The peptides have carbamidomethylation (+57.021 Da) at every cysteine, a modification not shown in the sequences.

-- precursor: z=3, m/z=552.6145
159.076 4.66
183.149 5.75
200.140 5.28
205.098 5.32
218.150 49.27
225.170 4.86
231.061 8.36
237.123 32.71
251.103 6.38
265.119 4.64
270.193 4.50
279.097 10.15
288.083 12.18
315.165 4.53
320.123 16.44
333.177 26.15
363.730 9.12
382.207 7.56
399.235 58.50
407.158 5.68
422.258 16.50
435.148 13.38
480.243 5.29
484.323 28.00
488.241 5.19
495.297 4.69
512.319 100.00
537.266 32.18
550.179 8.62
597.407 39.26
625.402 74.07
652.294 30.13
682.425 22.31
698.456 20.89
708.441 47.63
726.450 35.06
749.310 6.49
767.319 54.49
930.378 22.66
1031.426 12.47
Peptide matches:
* RIELLTYDDGFDAK 0.99
Chemical formula: C74H114N18O25
Theoretical neutral mass: 1654.8203 Da
Species: Cupriavidus metallidurans
Order not fixed by the main ion series: R1-I2, A13-K14
Labelled peaks:
y2-H2O 200.140
internal-GF 205.098
y2 218.150
internal-DD 231.061
internal-TY-CO 237.123
internal-YD-CO 251.103
internal-TY 265.119
b2 270.193
internal-YD 279.097
internal-DDG 288.083
y3-H2O 315.165
internal-DGF 320.123
y3 333.177
b6^2 363.730
b3-NH3 382.207
b3 399.235
internal-DDGF 435.148
y4 480.243
a4 484.323
b4-NH3 495.297
b4 512.319
y5 537.266
a5 597.407
b5 625.402
y6 652.294
a6 698.456
b6-H2O 708.441
b6 726.450
y7-H2O 749.310
y7 767.319
y8 930.378
y9 1031.426

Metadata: Sample: Cupriavidus metallidurans CH34. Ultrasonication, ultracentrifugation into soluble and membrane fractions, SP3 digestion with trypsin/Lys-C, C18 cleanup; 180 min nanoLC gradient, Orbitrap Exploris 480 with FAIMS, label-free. Recorded for this sample: medium: Tris-buffered mineral salt medium with sodium gluconate. Enzyme used for proteolysis: trypsin. Precursors were fragmented using HCD; instrument: Orbitrap Exploris 480.